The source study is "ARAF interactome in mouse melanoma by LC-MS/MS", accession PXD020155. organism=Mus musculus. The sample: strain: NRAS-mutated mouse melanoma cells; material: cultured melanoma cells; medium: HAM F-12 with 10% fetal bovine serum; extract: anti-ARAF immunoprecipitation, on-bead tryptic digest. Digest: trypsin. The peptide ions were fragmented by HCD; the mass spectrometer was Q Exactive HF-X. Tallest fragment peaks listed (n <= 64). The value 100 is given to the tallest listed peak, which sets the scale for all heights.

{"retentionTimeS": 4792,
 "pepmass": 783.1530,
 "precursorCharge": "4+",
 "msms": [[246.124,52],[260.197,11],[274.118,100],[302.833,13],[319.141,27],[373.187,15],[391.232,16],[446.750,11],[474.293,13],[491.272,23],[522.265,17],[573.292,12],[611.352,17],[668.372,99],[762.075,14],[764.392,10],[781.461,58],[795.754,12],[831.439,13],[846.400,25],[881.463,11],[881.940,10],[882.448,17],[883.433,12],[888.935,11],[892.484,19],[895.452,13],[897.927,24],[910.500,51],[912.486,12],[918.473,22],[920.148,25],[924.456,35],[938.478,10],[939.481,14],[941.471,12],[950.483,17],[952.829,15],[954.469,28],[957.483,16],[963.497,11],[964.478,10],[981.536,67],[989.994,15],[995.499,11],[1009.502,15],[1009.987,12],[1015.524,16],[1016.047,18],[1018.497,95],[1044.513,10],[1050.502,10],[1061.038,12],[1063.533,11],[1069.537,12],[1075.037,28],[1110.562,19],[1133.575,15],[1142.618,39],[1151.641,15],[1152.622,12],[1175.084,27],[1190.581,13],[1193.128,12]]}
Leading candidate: SWVDEKTPWTTRYGSIAGLAELGHDVIK (confidence 0.99)
Modified residues: none | Calculated mass: 3128.5931 Da | Precursor mass error: -3.3 ppm | Matched intensity: 71% | Bonds covered: 17 of 27 | Organism: Mus musculus | Observed mass: 3128.583 Da | Residues whose order the peaks leave open: S1-W2, E5-K6, P8-S15, I27-K28
Ions assigned: 274.118 b2, 668.372 y6, 1018.497 b18(2+), 981.536 y9, 781.461 y7, 246.124 a2, 910.500 y8, 1142.618 y21(2+), 924.456 b25(3+), 1075.037 b19(2+), 954.469 b16(2+), 1175.084 b21(2+), 846.400 b7, 897.927 b15(2+), 491.272 y9(2+), 892.484 y8-H2O, 1110.562 b20(2+), 611.352 y5, 522.265 int(TTRY), 391.232 y7(2+), 957.483 b26(3+), 989.994 b17(2+), 373.187 b3, 1151.641 y11, 1009.502 b18-H2O(2+), 952.829 y26(3+), 762.075 y21(3+), 474.293 y4, 1009.987 b18-NH3(2+), 795.754 y22(3+), 1193.128 y22(2+), 881.463 y24(3+), 446.750 y8-H2O(2+), 260.197 y2